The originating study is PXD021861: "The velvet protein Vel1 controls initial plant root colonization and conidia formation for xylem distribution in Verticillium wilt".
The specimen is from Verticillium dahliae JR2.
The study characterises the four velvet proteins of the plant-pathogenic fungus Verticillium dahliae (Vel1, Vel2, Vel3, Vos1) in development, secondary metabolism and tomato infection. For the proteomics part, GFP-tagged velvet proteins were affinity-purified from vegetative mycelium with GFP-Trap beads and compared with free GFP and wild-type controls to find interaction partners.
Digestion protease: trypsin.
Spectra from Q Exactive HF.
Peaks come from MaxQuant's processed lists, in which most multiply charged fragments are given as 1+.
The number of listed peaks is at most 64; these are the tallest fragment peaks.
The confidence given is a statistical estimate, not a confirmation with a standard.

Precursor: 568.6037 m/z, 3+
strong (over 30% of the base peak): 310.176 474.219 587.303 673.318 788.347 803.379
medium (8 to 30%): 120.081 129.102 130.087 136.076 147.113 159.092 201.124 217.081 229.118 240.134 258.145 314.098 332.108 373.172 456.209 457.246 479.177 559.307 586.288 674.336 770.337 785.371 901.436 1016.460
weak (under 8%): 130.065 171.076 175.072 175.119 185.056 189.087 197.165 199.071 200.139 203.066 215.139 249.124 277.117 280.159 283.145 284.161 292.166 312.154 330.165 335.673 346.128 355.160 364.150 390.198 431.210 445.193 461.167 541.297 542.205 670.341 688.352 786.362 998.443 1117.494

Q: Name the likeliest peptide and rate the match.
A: KEDTITDIDSEFYK - firm

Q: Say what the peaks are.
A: 788.35: y6, 803.38: b7, 587.30: b5, 673.32: y5, 474.22: b4, 310.18: y2, 201.12: DI-CO internal, 901.44: y7, 217.08: DT internal, 457.25: y3, 129.10: y1-H2O, 456.21: b4-H2O, 1016.46: y8, 332.11: DSE internal, 136.08: Y immonium, 314.10: DSE-H2O internal, 120.08: F immonium, 147.11: y1, 373.17: b3, 258.15: b2, 785.37: b7-H2O, 559.31: a5, 130.09: y1-NH3, 586.29: y4, 770.34: y6-H2O, 229.12: DI internal, 240.13: b2-H2O, 479.18: DSEF internal, 670.34: b6-H2O, 199.07: DT-H2O internal, 364.15: SEF internal, 189.09: DT-CO internal, 330.17: DTI internal, 292.17: y2-H2O, 355.16: b3-H2O, 312.15: DTI-H2O internal, 277.12: EF internal, 998.44: y8-H2O, 445.19: TDID internal, 249.12: EF-CO internal, 688.35: b6, 175.07: DS-CO internal, 215.14: TI internal, 203.07: DS internal, 335.67: b6-H2O²⁺, 185.06: DS-H2O internal

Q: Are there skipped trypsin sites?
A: Uncut after K1; total 1.

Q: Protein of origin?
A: Aminopeptidase (BJF96_g538, A0AA44WRC2), residues 530 to 543; the same sequence is also encoded elsewhere (other genes: 1).

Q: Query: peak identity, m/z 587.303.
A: The peak at m/z 587.303 is assigned to b5, which represents the first 5 residues (KEDTI), charge 1+.

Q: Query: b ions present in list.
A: b2, b3, b4, b5, b6 and b7.